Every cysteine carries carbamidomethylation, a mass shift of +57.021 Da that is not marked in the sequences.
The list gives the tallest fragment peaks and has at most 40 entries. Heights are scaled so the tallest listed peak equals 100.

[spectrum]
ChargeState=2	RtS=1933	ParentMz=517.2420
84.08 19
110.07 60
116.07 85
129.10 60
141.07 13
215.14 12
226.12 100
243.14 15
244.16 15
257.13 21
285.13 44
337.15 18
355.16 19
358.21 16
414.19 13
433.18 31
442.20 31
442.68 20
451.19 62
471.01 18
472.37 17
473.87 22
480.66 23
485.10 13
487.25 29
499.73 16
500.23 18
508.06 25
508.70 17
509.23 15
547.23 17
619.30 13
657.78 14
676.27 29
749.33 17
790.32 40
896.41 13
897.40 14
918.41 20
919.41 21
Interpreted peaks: y1 at 116.07, y2 at 244.16, y3 at 358.21, y4 at 487.25, y6 at 749.33, y7 at 896.41, b2 at 285.13, b4 at 547.23, b5 at 676.27, b6 at 790.32, b7 at 918.41, b3-18 at 414.19, b7-17^2 at 451.19, a2 at 257.13, internal NK at 243.14, imm. K-17 at 84.08, imm. H at 110.07
Proposed peptide: HFFDENKP (high)
Modifications: none; Formula: C48H64N12O14; Theoretical neutral mass: 1032.4665 Da; Matched intensity: 48%; Backbone bonds with an ion: 6 of 7; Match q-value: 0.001; Residues whose order the peaks leave open: F3-D4

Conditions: Species: Haloferax mediterranei ATCC 33500. Recorded for this sample: strain: R-4 (ATCC 33500); material: membrane fraction (detergent micelles); genotype: wild type; treatment: anaerobic with 50 mM nitrate (denitrifying); time: 6 days anaerobic incubation; medium: 20% salt water with 0.5% yeast extract; extract: Triton X-100 solubilised membrane proteins; method: reversed-phase peptide LC, positive ESI QTOF, Auto MS/MS. The protease used was trypsin. The technique used to fragment the peptides was CID.